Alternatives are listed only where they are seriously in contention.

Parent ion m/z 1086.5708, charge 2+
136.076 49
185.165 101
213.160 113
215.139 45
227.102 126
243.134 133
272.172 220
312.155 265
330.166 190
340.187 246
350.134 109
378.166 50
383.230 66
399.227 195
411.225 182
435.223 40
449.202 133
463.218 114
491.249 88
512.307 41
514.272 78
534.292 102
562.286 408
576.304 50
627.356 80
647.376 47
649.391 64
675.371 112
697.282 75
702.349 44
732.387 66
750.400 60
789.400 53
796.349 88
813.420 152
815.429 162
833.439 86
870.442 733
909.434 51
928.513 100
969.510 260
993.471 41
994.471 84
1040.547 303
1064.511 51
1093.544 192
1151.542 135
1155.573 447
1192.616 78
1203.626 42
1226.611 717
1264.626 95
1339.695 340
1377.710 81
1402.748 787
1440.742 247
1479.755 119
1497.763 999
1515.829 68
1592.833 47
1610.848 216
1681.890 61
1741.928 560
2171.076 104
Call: IVYDAIGTLADAVGGELNQPR
P(correct): 0.99
Close rivals: nothing close
Molecular formula: C95H154N26O32
Precursor mass error: +2.2 ppm
Share of listed intensity explained: 63%
Bond coverage: 15 of 20
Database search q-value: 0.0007
Measured neutral mass: 2171.127 Da
Order taken from the database: I1-V2, Y3-D4, G15-E16, N18-Q19, P20-R21
Assignments:
* 136.076 = Imm-Y
* 185.165 = a2
* 213.160 = b2
* 215.139 = int. TL
* 243.134 = int. EL
* 272.172 = y2
* 350.134 = int. YDA
* 378.166 = int. VYD
* 449.202 = int. VYDA
* 463.218 = int. YDAI
* 491.249 = b4
* 514.272 = y4
* 534.292 = a5
* 562.286 = b5
* 627.356 = y5
* 647.376 = a6
* 675.371 = b6
* 732.387 = b7
* 813.420 = y7
* 815.429 = b8-H2O
* 833.439 = b8
* 870.442 = y8
* 928.513 = b9-H2O
* 969.510 = y9
* 1040.547 = y10
* 1155.573 = y11
* 1203.626 = b12
* 1226.611 = y12
* 1339.695 = y13
* 1440.742 = y14
* 1479.755 = y15-H2O
* 1497.763 = y15
* 1592.833 = y16-H2O
* 1610.848 = y16
* 1681.890 = y17

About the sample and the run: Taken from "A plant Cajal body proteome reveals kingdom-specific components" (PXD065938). The sample is from Nicotiana benthamiana. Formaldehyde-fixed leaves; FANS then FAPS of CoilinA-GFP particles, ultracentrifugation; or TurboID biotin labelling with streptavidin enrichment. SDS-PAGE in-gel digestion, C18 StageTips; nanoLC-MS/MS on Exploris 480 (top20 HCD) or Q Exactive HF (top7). Digestion: trypsin. Peaks come from MaxQuant's processed lists, in which most multiply charged fragments are given as 1+.